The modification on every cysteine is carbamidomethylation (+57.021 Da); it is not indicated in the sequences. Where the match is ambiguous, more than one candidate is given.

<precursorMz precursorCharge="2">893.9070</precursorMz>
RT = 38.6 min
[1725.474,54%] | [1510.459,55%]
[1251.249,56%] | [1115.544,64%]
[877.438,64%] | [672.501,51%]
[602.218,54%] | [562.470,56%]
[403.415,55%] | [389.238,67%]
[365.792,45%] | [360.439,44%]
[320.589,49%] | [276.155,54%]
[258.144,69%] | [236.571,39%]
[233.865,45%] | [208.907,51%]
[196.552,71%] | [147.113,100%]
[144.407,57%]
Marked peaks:
- y1, 147.11
- y2-H2O, 258.14
- y2, 276.16
- y3, 389.24
- y8, 877.44
- y10, 1115.54
Peptide matches:
1. SGSNYYHTCGGTLIEK | 90%
Modified residues: only the fixed ones | Elemental formula: C76H115N21O27S | Precursor mass error: +0.1 ppm | Intensity explained: 35% | Bonds covered: 5 of 15 | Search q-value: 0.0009 | Protein: pancreatic elastase (CELA1, A0A671UDT7) | Residues: 53-68 | Precursor neutral mass: 1785.799 Da | Order taken from the database: S1-Y6, H7-T8, C9-L13

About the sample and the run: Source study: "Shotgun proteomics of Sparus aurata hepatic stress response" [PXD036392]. The biological source of the sample is Sparus aurata. Conditions of this sample: material: liver; trial: net handling; time: 45 days. Protein digestion was performed with trypsin. MS/MS acquired on Q Exactive.